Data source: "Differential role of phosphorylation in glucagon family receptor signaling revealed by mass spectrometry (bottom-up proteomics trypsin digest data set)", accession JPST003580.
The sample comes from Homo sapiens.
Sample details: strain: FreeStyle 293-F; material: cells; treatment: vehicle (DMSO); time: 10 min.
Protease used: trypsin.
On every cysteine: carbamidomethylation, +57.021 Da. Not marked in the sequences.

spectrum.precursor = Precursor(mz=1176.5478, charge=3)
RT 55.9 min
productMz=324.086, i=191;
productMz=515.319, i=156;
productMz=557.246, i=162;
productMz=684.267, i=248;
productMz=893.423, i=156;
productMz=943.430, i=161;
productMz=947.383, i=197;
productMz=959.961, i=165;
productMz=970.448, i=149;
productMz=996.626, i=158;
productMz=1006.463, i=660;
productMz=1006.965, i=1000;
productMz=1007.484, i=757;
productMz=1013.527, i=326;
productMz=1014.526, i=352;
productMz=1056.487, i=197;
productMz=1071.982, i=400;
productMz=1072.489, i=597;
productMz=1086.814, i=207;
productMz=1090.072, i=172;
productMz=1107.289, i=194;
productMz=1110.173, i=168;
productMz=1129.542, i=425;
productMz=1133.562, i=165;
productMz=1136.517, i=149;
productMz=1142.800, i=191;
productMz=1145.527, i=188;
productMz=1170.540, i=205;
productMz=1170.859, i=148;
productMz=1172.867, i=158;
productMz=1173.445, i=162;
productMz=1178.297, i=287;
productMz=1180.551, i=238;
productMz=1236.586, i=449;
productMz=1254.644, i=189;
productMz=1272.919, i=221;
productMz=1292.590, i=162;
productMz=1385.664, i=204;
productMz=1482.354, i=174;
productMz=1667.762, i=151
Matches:
  EVDPSTGELQSLQMPESEGPSSLDPSQ[Deamidated]EGPTGLK (low)
Measured neutral mass: 3526.622 Da
Identified fragments: y_20²⁺ (1006.965) | y_21²⁺ (1072.489) | y_24²⁺ (1236.586) | y_11 (1129.542) | y_10 (1014.526) | precursor-H2O³⁺ (1170.540) | b_10 (1056.487) | y_5 (515.319) | y_22²⁺ (1136.517) | precursor-NH3³⁺ (1170.859)